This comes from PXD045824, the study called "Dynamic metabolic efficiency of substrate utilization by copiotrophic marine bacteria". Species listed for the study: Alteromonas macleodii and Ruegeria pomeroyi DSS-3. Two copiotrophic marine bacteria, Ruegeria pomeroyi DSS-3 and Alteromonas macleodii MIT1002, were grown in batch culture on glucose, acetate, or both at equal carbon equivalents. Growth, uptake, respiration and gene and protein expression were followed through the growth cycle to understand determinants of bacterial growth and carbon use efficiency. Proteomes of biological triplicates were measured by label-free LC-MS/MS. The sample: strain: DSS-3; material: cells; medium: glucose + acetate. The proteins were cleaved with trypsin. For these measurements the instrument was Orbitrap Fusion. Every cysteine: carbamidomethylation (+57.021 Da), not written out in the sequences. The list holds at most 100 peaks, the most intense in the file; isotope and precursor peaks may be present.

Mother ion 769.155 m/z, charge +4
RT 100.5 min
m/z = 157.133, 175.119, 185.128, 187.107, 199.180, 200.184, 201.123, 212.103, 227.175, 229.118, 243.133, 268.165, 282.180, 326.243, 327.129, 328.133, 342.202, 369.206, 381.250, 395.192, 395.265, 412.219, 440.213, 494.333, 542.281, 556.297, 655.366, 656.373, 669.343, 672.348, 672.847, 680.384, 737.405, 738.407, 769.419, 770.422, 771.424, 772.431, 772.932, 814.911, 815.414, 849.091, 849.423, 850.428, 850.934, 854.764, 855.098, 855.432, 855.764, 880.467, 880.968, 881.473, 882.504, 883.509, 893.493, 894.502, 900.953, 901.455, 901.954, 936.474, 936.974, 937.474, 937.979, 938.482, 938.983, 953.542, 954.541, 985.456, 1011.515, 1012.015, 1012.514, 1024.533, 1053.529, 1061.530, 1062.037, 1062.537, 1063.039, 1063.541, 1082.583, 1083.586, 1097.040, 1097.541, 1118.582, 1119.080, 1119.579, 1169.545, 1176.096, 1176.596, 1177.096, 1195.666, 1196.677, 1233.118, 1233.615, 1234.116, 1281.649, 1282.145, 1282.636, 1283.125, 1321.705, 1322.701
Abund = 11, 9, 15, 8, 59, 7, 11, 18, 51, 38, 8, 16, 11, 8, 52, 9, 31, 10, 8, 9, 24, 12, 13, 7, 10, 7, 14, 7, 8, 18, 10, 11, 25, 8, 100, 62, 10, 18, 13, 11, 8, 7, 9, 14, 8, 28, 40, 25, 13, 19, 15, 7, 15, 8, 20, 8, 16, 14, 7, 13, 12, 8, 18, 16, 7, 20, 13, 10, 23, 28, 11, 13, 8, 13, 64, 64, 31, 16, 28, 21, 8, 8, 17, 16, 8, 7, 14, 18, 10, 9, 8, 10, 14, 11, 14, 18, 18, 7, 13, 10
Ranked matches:
1. LIVSVPNDITFDTDSSTVRPGLRSDLQK (prob. 90%)
Modified residues: none
Cleavages seen: 11 of 27
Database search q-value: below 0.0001
Fragment annotation: [(1062.037, "y19^2"), (1062.537, "y19^2 iso1"), (199.180, "a2"), (327.129, "int. PND"), (227.175, "b2"), (855.098, "y23^3 iso1"), (1063.039, "y19^2 iso2"), (854.764, "y23^3"), (1012.015, "y18^2 iso1"), (855.432, "y23^3 iso2"), (395.265, "b4-H2O"), (1011.515, "y18^2"), (880.467, "y16^2"), (937.979, "y17^2"), (1176.596, "y21^2 iso1"), (1282.636, "y23^2 iso2"), (772.431, "y14^2"), (1282.145, "y23^2 iso1"), (1118.582, "y20^2"), (938.482, "y17^2 iso1"), (1063.541, "y19^2 iso3"), (268.165, "int. PGL"), (1119.080, "y20^2 iso1"), (880.968, "y16^2 iso1"), (1233.615, "y22^2 iso1"), (1176.096, "y21^2"), (1281.649, "y23^2"), (440.213, "int. PNDI"), (855.764, "y23^3 iso3"), (772.932, "y14^2 iso1"), (1234.116, "y22^2 iso2"), (1012.514, "y18^2 iso2"), (1177.096, "y21^2 iso2"), (1233.118, "y22^2"), (328.133, "int. PND iso1"), (1119.579, "y20^2 iso2"), (1053.529, "y19-NH3^2"), (326.243, "b3"), (938.983, "y17^2 iso2"), (881.473, "y16^2 iso2"), (494.333, "b5-H2O"), (200.184, "a2 iso1")]